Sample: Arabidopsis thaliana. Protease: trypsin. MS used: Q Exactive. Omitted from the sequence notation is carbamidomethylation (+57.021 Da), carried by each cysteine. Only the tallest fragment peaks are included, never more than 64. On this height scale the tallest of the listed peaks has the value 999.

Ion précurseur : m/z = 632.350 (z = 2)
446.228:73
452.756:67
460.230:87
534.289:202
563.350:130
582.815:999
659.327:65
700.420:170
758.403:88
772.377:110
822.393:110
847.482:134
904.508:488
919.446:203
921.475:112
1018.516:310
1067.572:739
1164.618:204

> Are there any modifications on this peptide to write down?
No, none.

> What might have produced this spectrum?
VPYGFHGLFVK 0.99

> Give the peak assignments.
y5 (563.350), y6 (700.420), y7 (847.482), y8 (904.508), y8^2 (452.756), y9 (1067.572), y9^2 (534.289), y10 (1164.618), y10^2 (582.815), b9 (1018.516)

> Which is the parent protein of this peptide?
Probable carotenoid cleavage dioxygenase 4, chloroplastic (CCD4, O49675), residues 578 to 588; number of other genes with the same peptide: 5.

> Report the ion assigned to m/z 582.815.
m/z 582.815 is labelled y10^2, which refers to the last 10 residues (PYGFHGLFVK), charge 2+.

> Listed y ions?
y5, y6, y7, y8, y9 and y10.